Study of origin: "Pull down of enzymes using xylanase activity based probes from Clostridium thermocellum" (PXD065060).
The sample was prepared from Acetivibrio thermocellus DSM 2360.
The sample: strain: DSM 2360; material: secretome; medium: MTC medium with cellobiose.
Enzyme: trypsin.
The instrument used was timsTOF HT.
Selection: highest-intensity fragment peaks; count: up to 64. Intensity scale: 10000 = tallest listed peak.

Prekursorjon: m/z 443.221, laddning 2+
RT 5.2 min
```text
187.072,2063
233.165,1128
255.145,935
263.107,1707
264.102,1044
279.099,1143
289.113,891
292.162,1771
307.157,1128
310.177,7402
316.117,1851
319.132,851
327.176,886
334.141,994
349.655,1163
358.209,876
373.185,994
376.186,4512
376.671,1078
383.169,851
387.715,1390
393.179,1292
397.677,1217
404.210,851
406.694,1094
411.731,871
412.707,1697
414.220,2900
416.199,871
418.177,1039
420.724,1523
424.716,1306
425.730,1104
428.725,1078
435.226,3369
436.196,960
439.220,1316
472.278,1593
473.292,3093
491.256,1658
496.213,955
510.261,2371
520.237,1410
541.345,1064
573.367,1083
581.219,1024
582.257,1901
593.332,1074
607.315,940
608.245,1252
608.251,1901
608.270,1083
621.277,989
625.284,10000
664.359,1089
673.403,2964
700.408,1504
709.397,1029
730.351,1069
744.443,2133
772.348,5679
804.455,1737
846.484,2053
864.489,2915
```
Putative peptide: LFDAEYK
Match confidence: firm
Lower-ranked matches: none
PTMs: none
Molecular formula: C42H60N8O13
Monoisotopic mass: 884.4280 Da
Share of listed intensity explained: 33%
From protein: Beta-xylanase (Cthe_1838, A3DGI0)
Residues: 527-533
Organism: Acetivibrio thermocellus
Residues the ladder does not order: Y6-K7
Peak assignments: 233.165 a2; 310.177 y2; 316.117 int. DAE; 334.141 int. FDA; 376.186 b3; 439.220 y3; 510.261 y4; 608.251 y5-NH3; 625.284 y5; 772.348 y6